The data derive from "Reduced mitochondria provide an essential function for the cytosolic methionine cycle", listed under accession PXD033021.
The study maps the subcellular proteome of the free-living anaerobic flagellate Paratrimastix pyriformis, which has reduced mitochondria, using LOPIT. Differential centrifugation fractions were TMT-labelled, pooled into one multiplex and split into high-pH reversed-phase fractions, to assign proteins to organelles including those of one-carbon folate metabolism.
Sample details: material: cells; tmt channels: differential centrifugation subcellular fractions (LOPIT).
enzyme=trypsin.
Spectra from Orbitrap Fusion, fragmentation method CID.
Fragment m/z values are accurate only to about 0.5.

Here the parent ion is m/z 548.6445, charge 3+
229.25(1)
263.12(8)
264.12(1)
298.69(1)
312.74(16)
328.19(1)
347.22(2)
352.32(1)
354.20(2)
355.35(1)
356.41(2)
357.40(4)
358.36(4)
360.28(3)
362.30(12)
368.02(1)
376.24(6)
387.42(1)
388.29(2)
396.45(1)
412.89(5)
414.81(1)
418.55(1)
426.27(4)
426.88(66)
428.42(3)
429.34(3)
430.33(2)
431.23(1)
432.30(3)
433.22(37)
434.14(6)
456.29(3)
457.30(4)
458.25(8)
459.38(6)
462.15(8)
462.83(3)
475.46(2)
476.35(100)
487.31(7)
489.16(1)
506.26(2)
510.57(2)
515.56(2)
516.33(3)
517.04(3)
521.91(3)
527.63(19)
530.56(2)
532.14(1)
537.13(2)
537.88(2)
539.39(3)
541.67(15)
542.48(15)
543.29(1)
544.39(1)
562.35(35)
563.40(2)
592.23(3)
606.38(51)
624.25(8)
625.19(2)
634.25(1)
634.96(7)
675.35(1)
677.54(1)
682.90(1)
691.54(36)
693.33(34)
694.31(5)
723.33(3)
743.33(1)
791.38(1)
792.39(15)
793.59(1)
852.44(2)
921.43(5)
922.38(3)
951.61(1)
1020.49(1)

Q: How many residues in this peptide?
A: It contains 11 residues.

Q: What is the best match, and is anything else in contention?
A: (tmt)-GTVHVEVMEGK(tmt), probability 99%

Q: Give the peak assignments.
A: 476.35 -> b7^2; 426.88 -> b6^2; 606.38 -> b9^2; 433.22 -> y2; 562.35 -> y3; 693.33 -> y4; 312.74 -> b4^2; 792.39 -> y5; 541.67 -> b8^2; 362.30 -> b5^2; 624.25 -> b4; 487.31 -> b3; 634.96 -> b10^2; 376.24 -> y1; 434.14 -> y2 iso1; 921.43 -> y6; 694.31 -> y4 iso1; 360.28 -> a2; 723.33 -> b5; 922.38 -> y6 iso1; 563.40 -> y3 iso1; 852.44 -> b6; 625.19 -> b4 iso1; 793.59 -> y5 iso1

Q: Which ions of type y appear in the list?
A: y1, y2, y3, y4, y5 and y6.

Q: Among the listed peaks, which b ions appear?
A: b3, b4, b5, b6, b7, b8, b9 and b10.

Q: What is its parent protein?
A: Vacuolar protein sorting 26 (Vps26) (PAPYR_9105, A0ABQ8U997), residues 52 to 62.